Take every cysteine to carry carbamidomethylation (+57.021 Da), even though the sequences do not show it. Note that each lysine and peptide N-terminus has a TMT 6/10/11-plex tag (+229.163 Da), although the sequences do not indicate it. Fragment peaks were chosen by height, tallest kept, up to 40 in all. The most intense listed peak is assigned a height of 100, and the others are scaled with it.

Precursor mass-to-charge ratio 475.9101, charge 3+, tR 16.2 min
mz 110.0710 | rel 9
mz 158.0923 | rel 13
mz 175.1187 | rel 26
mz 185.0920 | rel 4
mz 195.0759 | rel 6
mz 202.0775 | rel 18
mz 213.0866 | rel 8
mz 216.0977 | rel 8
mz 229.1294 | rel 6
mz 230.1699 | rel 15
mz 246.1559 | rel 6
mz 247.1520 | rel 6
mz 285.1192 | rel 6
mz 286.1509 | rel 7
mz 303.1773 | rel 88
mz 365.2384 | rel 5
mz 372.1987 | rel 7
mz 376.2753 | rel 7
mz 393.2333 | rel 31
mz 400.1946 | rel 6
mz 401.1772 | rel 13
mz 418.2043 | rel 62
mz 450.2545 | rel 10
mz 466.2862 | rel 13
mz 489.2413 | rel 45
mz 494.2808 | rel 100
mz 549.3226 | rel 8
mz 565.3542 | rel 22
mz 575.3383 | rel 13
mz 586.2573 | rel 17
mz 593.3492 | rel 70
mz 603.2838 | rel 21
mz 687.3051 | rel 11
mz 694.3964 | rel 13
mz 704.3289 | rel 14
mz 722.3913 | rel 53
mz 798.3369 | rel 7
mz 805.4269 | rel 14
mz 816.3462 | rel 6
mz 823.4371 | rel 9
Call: YTVETDANGAR
Match confidence: very strong
Modifications: only the fixed ones
Error: -1.0 ppm
Matched intensity: 72%
Bonds covered: 8 of 10
Precursor neutral mass: 1424.708 Da
Residues whose order the peaks leave open: D6-N8
Ions assigned:
y1-NH3: 158.0923
y1: 175.1187
y2-NH3: 229.1294
whole tag: 230.1699
y2: 246.1559
y3-NH3: 286.1509
y3: 303.1773
a1: 365.2384
b1: 393.2333
y4-NH3: 400.1946
a2: 466.2862
b2: 494.2808
a3: 565.3542
b3-H2O: 575.3383
y6-NH3: 586.2573
b3: 593.3492
y6: 603.2838
y7-NH3: 687.3051
a4: 694.3964
y7: 704.3289
b4: 722.3913
b5-H2O: 805.4269
y8-NH3: 816.3462
b5: 823.4371

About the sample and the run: Sample from Chryseobacterium sp. P567. Conditions of this sample: strain: WX1; material: cells; time: 24 h; medium: doxycycline degradation medium. The proteins were cleaved with trypsin. Mass spectrometer Orbitrap Exploris 480, fragmentation HCD.